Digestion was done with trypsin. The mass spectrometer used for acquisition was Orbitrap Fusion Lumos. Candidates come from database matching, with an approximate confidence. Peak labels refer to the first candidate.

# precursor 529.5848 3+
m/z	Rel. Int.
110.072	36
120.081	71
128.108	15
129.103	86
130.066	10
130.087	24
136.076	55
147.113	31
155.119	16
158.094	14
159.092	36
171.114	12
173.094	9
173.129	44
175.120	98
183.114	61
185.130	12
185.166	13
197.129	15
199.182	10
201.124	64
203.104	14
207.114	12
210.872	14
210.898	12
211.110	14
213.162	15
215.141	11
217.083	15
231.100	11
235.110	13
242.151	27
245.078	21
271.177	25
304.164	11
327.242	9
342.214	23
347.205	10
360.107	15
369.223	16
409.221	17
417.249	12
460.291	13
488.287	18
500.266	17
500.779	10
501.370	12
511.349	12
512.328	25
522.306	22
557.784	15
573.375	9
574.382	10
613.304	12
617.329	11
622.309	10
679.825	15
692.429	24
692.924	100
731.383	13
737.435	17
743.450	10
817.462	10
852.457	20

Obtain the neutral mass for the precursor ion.
1585.733 Da [(m/z − 1.00728) × 3].

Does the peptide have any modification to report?
None.

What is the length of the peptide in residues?
A total of 13 residues.

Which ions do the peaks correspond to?
175.12 is y1; 409.22 is y3; 522.31 is y4; 737.44 is y6; 369.22 is y6^2; 852.46 is y7; 500.27 is y8^2; 557.78 is y9^2; 622.31 is y10^2; 679.83 is y11^2; 158.09 is y1-NH3; 613.30 is y10-H2O^2; 211.11 is b2-H2O; 201.12 is a2; 360.11 is DED internal; 120.08 is F immonium

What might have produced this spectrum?
* EVDEDFDSKLSFR [99%]

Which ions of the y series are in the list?
y1, y3, y4, y6, y7, y8, y9, y10 and y11.